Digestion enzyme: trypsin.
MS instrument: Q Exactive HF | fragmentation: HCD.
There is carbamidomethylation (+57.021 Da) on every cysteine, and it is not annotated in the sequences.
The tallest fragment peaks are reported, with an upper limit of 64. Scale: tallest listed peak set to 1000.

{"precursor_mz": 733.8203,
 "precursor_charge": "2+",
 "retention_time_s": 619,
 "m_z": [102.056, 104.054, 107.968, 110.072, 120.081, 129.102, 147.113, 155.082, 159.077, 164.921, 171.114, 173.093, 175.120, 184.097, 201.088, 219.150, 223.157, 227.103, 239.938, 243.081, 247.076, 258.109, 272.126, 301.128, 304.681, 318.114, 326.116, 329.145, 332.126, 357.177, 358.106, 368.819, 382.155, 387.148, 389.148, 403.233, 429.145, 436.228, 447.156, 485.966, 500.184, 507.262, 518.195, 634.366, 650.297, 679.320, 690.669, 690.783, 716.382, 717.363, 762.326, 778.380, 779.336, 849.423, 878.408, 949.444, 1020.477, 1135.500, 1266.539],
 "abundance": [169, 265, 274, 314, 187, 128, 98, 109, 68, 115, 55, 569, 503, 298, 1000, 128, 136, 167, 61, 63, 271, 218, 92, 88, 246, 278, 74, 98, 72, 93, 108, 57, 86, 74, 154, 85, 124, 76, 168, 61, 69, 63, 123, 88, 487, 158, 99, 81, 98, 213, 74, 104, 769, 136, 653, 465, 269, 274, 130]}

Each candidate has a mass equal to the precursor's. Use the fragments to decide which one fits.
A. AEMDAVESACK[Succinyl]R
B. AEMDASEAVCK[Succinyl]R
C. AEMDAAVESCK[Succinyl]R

Best fit: C
Matched b and y ions per candidate: 10 for A, 10 for B and 13 for C.

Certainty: probable
Ions assigned: 102.056 is Imm-E, 104.054 is Imm-M, 171.114 is int(AV), 173.093 is a2, 175.120 is y1, 201.088 is b2, 247.076 is int(MD), 258.109 is int(DAA), 318.114 is int(MDA), 332.126 is b3, 357.177 is int(DAAV), 389.148 is int(CK[Succinyl]), 403.233 is y2, 429.145 is b4-H2O, 447.156 is b4, 500.184 is b5-H2O, 518.195 is b5, 650.297 is y4, 779.336 is y5, 878.408 is y6, 949.444 is y7, 1020.477 is y8, 1135.500 is y9, 1266.539 is y10